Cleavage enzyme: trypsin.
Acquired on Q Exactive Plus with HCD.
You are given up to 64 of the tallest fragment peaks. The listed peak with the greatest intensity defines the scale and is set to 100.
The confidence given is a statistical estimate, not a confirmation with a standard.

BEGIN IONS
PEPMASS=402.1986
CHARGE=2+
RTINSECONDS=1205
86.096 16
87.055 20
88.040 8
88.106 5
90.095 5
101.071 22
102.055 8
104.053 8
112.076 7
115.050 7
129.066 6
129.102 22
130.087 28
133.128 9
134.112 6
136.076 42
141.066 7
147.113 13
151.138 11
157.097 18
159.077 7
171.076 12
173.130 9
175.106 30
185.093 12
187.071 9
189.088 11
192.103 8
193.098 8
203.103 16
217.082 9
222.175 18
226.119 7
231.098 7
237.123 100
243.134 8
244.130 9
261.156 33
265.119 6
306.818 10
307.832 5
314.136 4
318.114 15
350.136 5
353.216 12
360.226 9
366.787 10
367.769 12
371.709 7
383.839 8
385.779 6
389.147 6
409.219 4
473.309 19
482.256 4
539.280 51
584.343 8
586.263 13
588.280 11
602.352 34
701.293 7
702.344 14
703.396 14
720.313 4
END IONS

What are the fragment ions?
151.138 = y1, 222.175 = y2, 353.216 = y3, 482.256 = y4, 539.280 = y5, 702.344 = y6, 265.119 = b2, 133.128 = y1-H2O, 134.112 = y1-NH3, 237.123 = a2, 318.114 = int. GEM, 350.136 = int. YGE, 389.147 = int. GEMA, 102.055 = Imm-E, 104.053 = Imm-M, 136.076 = Imm-Y

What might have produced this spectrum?
TYGEMAK(+4)
Confidence: very strong

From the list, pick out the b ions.
b2.